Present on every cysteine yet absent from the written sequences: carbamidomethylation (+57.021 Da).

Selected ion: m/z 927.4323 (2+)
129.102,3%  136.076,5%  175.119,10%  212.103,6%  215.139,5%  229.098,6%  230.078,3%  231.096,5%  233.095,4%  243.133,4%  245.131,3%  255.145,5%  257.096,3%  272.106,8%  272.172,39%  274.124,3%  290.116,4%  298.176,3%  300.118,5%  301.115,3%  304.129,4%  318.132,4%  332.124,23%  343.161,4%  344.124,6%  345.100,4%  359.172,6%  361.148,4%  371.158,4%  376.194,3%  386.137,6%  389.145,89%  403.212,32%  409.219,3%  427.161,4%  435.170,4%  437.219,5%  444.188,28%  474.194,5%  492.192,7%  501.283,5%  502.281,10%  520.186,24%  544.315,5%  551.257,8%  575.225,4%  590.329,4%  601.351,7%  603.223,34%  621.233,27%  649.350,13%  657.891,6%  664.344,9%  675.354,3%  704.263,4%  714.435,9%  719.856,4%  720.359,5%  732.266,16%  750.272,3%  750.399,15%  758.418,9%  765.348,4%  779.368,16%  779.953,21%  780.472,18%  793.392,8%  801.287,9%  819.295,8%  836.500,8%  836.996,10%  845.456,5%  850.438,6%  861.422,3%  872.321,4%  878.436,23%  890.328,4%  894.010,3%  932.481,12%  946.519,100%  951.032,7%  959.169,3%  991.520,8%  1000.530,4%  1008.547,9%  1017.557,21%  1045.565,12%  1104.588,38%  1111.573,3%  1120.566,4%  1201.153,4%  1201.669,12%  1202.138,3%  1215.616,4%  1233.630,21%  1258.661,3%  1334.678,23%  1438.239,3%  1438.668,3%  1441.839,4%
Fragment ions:
175.12	y1 +R
272.17	y2 +P
403.21	y3 +M
502.28	y4 +V
649.35	y5 +F
750.40	y6 +T
946.52	y8 +PV
1017.56	y9 +A
1104.59	y10 +S
1233.63	y11 +E
1334.68	y12 +T
332.12	b3 +(pyro)-QGY
389.15	b4 +G
520.19	b5 +M
621.23	b6 +T
750.27	b7 +E
255.15	y2-NH3
1000.53	y9-NH3
1215.62	y11-H2O
603.22	b6-H2O
732.27	b7-H2O
819.30	b8-H2O
890.33	b9-H2O
304.13	a3
361.15	a4
492.19	a5
229.10	int(MP)
231.10	int(TE)
233.10	int(MT)
272.11	int(GMT-H2O)
290.12	int(GMT)
298.18	int(PVT)
300.12	int(TES-H2O)
318.13	int(TES)
544.32	int(PVTFV)
675.35	int(PVTFVM)
136.08	imm(Y)
Potential peptides:
1. (pyro)-QGYGMTESAPVTFVMPR (0.99)
Modifications: cyclisation to pyroglutamate on the N-terminus
Theoretical neutral mass: 1852.8488 Da
Error: +0.7 ppm
Intensity explained: 60%
Bonds covered: 13 of 16
Source protein: Luciferin 4-monooxygenase (PSYICH_LOCUS7509, A0A9P0CUF8)
Taxon: Psylliodes chrysocephalus
Measured neutral mass: 1852.850 Da
Order taken from the database: Q1-Y3, P10-V11

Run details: In terms of species, the sample is from Psylliodes chrysocephalus. Sample conditions: material: whole body, adult females (pool of 4). The digest was prepared with trypsin. MS instrument: Q Exactive | fragmentation: HCD.